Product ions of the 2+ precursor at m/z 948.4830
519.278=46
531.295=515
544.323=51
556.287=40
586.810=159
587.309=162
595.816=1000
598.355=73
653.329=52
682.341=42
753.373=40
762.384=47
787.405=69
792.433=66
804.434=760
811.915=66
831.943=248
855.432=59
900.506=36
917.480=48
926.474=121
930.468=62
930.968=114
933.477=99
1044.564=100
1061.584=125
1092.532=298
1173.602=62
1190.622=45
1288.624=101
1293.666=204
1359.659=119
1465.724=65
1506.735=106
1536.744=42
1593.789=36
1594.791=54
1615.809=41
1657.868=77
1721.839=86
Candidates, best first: {"SVSVFADETRPYLQGAR": 0.99}
Modified residues: none | Precursor mass error: -1.2 ppm | Neutral mass: 1894.951 Da | Order not shown by the fragments: S1-V2, F5-A6, T9-R10, P11-Y12, G15-A16
Identified fragments:
y(9)^2: 531.295
y(5): 544.323
y(10)-H2O^2: 586.810
y(10)-NH3^2: 587.309
y(10)^2: 595.816
y(11)^2: 653.329
y(13)-H2O^2: 753.373
y(13)^2: 762.384
y(7)-NH3: 787.405
y(7): 804.434
y(14)^2: 811.915
y(15)^2: 855.432
y(9)-NH3: 1044.564
y(9): 1061.584
b(10): 1092.532
y(10)-NH3: 1173.602
y(10): 1190.622
y(11)-NH3: 1288.624
y(12)-NH3: 1359.659
b(13): 1465.724
y(13)-NH3: 1506.735
b(14): 1593.789
b(14) isotope: 1594.791
b(16): 1721.839

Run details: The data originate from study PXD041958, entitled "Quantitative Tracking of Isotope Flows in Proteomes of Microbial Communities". Chemoautotrophic acid mine drainage biofilms grown in laboratory bioreactors with (15NH4)2SO4 as nitrogen source; whole-cell protein extract digested and analysed by LC-MS/MS on an LTQ Orbitrap Velos with Orbitrap MS2. Sample conditions: organism: acid mine drainage microbial community; material: biofilm; time: time point 0; setting: laboratory bioreactor, 40 °C, aerobic. The peptides result from digestion with trypsin. Mass spectrometer: LTQ Orbitrap Velos. Fragmentation method: CID.